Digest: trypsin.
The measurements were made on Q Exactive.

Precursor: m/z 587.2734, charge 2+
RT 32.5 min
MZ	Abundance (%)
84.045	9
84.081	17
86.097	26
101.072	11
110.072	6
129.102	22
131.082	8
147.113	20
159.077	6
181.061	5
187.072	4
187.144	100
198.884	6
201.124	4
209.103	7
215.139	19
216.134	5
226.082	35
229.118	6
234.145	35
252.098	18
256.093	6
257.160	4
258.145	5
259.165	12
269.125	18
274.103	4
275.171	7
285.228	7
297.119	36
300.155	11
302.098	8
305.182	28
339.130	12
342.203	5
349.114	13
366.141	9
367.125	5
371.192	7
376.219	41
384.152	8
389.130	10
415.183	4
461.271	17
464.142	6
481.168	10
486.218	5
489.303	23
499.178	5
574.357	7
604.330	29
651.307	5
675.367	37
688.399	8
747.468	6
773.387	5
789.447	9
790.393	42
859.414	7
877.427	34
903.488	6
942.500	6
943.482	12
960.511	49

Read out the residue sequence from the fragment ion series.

From precursor m/z 587.2734 and charge 2+, the neutral mass comes to 1172.532 Da.

Here is the y series, read from the C-terminus and starting from water plus a proton (19.018):
y1 147.113: +128.095 = K
y2 234.145: +87.032 = S
y3 305.182: +71.037 = A
y4 376.219: +71.037 = A
y5 489.303: +113.084 = L/I
y6 604.330: +115.027 = D
y7 675.367: +71.037 = A
y8 790.393: +115.026 = D
y9 877.427: +87.034 = S
The last y ion falls 296.11 short of MH+, which corresponds to unidentified residues

b ladder, read from the N-terminal end, beginning with a proton (1.007):
b 226.082: +225.075 = unidentified residues
b 297.119: +71.037 = A
b 384.152: +87.033 = S
b 499.178: +115.026 = D

So far the sequence reads {225.075}ASDADLAASK, with masses in place of the unread parts. Each L may be isoleucine.

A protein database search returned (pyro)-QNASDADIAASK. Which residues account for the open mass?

225.075 Da is (pyro)-QN, whose residues add up to 225.075.
The peptide's calculated mass is 1172.531 Da.

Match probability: 0.99
Interpreted peaks: 790.393: y8, 376.219: y4, 675.367: y7, 297.119: b3, 226.082: b2, 234.145: y2, 877.427: y9, 604.330: y6, 305.182: y3, 86.097: imm. L/I, 489.303: y5, 129.102: y1-H2O, 147.113: y1, 269.125: a3, 84.081: imm. K-NH3, 101.072: imm. Q, 300.155: ADI internal, 389.130: SDAD internal, 481.168: b5-H2O, 84.045: a1, 366.141: b4-H2O, 302.098: DAD internal, 384.152: b4, 131.082: AS-CO internal, 371.192: ADIA internal, 859.414: y9-H2O, 159.077: AS internal, 256.093: ASD-H2O internal, 229.118: DI internal, 367.125: b4-NH3, 499.178: b5, 216.134: y2-H2O, 274.103: ASD internal, 415.183: DADI internal, 201.124: DI-CO internal, 187.072: DA internal
Likely interfering peptide: TLGNTNLSVQK, 2+, precursor 587.83. Ions: 215.139: b2, 275.171: y2, 461.271: y4, 574.357: y5, 688.399: y6, 789.447: y7, 903.488: y8, 960.511: y9